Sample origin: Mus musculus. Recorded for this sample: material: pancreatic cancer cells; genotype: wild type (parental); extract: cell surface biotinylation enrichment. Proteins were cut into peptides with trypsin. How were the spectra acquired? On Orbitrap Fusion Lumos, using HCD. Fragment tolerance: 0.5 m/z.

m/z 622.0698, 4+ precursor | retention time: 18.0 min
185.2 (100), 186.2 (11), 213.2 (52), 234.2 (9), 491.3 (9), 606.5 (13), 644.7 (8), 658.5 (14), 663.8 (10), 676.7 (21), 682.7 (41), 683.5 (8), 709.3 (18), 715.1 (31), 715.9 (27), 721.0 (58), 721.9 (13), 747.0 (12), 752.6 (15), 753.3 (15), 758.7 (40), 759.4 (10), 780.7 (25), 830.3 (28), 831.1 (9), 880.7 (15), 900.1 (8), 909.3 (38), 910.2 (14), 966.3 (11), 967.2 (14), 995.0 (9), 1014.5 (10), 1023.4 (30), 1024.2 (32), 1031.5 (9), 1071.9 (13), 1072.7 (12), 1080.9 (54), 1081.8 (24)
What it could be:
  LVINGGN[Deamidated]GTVEDRKPSELNGEASK [weak]
  LVINGGNGTVEDRKPSELN[Deamidated]GEASK [very weak]
  LVIN[Deamidated]GGNGTVEDRKPSELNGEASK [very weak]
Localization is not certain.
Species: Mus musculus
Assigned peaks under the best match: 185.2 is a_2+ | 213.2 is b_2+ | 234.2 is y_2+ | 491.3 is y_5+ | 606.5 is y_17+++ | 644.7 is y_18+++ | 658.5 is y_12++ | 663.8 is b_13++ or y_19+++ | 682.7 is y_20+++ | 709.3 is b_8-NH3+ | 721.0 is y_21+++ | 758.7 is y_22+++ | 780.7 is y_14++ or b_23+++ | 830.3 is y_15++ or y_8-NH3+ | 880.7 is y_16++ | 900.1 is y_17-H2O++ | 909.3 is y_17++ | 966.3 is y_18++ | 995.0 is y_19++ | 1014.5 is y_10-NH3+ or y_20-H2O++ | 1023.4 is y_20++ | 1031.5 is y_10+ | 1080.9 is y_21++